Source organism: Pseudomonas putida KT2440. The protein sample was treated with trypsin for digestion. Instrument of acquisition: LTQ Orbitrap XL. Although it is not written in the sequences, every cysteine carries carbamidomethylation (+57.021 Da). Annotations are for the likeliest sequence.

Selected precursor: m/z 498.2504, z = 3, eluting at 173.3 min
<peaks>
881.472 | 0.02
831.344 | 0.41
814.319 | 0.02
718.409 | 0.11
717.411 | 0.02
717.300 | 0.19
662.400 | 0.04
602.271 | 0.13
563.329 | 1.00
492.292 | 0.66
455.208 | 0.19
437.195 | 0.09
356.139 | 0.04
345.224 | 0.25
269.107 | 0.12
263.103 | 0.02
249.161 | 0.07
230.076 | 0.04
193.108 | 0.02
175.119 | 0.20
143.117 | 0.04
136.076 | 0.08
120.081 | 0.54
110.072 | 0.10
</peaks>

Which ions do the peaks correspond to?
563.329 [y5] | 492.292 [y4] | 120.081 [immonium F] | 831.344 [b7] | 345.224 [y3] | 175.119 [y1] | 717.300 [b6] | 455.208 [b4] | 602.271 [b5] | 269.107 [b2] | 110.072 [immonium H] | 437.195 [b4-H2O] | 230.076 [int(DN)] | 662.400 [y6] | 356.139 [b3] | 263.103 [int(FD)] | 814.319 [b7-NH3]

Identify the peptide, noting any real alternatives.
HMSVFDNVAFGLR - 0.99